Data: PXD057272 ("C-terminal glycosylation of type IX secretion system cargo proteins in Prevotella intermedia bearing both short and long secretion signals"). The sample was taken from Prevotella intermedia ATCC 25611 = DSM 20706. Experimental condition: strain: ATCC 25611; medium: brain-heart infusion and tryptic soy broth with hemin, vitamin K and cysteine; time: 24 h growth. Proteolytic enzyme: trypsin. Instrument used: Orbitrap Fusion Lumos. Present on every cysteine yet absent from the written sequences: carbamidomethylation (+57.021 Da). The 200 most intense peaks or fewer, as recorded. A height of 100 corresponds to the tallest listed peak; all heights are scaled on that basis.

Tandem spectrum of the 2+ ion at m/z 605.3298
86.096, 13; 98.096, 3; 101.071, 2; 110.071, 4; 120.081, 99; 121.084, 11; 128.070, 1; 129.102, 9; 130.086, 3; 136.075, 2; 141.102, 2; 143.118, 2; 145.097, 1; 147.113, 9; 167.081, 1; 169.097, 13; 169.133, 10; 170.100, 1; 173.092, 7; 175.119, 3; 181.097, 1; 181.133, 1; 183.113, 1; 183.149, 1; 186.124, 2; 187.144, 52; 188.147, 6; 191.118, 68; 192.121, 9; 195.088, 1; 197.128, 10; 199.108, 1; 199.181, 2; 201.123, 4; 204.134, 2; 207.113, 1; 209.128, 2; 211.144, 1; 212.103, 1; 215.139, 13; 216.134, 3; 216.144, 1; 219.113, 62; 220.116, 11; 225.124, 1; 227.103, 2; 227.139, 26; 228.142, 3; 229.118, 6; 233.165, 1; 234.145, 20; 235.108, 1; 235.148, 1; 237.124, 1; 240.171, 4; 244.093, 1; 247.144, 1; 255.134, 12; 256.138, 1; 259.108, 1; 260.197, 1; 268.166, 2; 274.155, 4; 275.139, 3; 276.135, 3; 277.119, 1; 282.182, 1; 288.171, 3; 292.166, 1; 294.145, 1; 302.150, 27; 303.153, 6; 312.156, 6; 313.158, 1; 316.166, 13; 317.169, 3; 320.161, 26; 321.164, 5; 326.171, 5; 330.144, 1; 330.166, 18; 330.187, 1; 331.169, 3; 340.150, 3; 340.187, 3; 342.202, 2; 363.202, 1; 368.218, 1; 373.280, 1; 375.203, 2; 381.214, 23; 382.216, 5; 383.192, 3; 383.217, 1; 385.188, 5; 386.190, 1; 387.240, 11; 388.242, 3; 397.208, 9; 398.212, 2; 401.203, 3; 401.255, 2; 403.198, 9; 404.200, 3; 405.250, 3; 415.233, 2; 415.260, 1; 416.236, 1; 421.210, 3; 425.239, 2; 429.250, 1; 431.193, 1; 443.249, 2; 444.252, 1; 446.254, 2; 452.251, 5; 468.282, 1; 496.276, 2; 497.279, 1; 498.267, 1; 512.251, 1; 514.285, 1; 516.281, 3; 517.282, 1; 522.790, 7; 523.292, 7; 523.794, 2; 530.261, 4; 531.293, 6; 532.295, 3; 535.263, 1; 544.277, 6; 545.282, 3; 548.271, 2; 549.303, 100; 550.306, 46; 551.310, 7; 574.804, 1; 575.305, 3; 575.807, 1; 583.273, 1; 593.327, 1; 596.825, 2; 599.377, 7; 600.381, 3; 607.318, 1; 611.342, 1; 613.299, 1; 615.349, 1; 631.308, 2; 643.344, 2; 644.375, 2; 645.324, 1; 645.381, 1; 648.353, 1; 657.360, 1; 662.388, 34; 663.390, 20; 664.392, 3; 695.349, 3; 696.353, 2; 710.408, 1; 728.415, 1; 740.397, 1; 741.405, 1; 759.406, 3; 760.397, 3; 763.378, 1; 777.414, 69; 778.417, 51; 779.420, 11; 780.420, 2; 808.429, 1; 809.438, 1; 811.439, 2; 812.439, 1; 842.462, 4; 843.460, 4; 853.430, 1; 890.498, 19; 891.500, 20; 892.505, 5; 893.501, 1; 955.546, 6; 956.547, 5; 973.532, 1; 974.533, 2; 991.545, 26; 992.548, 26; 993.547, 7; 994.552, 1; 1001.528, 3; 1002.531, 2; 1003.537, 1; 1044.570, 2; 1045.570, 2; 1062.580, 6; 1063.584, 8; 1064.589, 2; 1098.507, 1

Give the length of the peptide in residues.
Peptide length = 11 residues.

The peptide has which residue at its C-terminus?
K, that is, lysine.

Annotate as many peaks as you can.
86.096 -> imm. L/I, 120.081 -> imm. F, 121.084 -> imm. F+i, 129.102 -> y1-H2O, 130.086 -> y1-NH3, 141.102 -> int. PA-CO, 145.097 -> int. AT-CO, 147.113 -> y1, 169.097 -> int. PA, 170.100 -> int. PA+i, 173.092 -> int. AT, 183.149 -> int. LP-CO, 187.144 -> int. TI-CO, 188.147 -> int. TI-CO+i, 191.118 -> a2, 192.121 -> a2+i, 197.128 -> int. TI-H2O, 201.123 -> int. ID-CO, 207.113 -> int. FS-CO, 211.144 -> int. LP, 215.139 -> int. TI, 216.134 -> y2-H2O, 216.144 -> int. TI+i, 219.113 -> b2, 220.116 -> b2+i, 229.118 -> int. ID, 234.145 -> y2, 235.108 -> int. FS, 235.148 -> y2+i, 282.182 -> int. LPA, 292.166 -> a3, 302.150 -> b3-H2O, 303.153 -> b3-H2O+i, 312.156 -> int. TID-H2O, 313.158 -> int. TID-H2O+i, 316.166 -> int. PAF, 317.169 -> int. PAF+i, 320.161 -> b3, 321.164 -> b3+i, 326.171 -> int. DLP, 330.166 -> int. TID, 331.169 -> int. TID+i, 342.202 -> int. IDL, 363.202 -> y3-H2O, 381.214 -> y3, 382.216 -> y3+i, 383.217 -> y3+2i, 397.208 -> int. DLPA, 398.212 -> int. DLPA+i, 401.203 -> int. ATID, 403.198 -> int. PAFS, 404.200 -> int. PAFS+i, 415.233 -> b4-H2O, 416.236 -> b4-H2O+i, 429.250 -> int. LPAF, 443.249 -> int. TIDL, 444.252 -> int. TIDL+i, 452.251 -> y4, 496.276 -> y9^2, 522.790 -> y10-H2O^2, 523.292 -> y10-H2O^2+i, 523.794 -> y10-H2O^2+2i, 530.261 -> b5-H2O, 531.293 -> y5-H2O, 532.295 -> y5-H2O+i, 548.271 -> b5, 549.303 -> y5, 550.306 -> y5+i, 551.310 -> y5+2i, 643.344 -> b6-H2O, 644.375 -> y6-H2O, 645.381 -> y6-H2O+i, 662.388 -> y6, 663.390 -> y6+i, 664.392 -> y6+2i, 740.397 -> b7-H2O, 759.406 -> y7-H2O, 777.414 -> y7, 778.417 -> y7+i, 779.420 -> y7+2i, 780.420 -> y7+3i, 811.439 -> b8-H2O, 812.439 -> b8-H2O+i, 890.498 -> y8, 891.500 -> y8+i, 892.505 -> y8+2i, 893.501 -> y8+3i, 973.532 -> y9-H2O, 974.533 -> y9-H2O+i, 991.545 -> y9, 992.548 -> y9+i, 993.547 -> y9+2i, 994.552 -> y9+3i, 1044.570 -> y10-H2O, 1045.570 -> y10-H2O+i, 1062.580 -> y10, 1063.584 -> y10+i, 1064.589 -> y10+2i

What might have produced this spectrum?
FATIDLPAFSK
Confidence: 99%

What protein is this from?
tRNA N6-adenosine threonylcarbamoyltransferase (tsaD, A0A1P8JN49), residues 330 to 340.

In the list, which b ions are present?
b2, b3 and b5.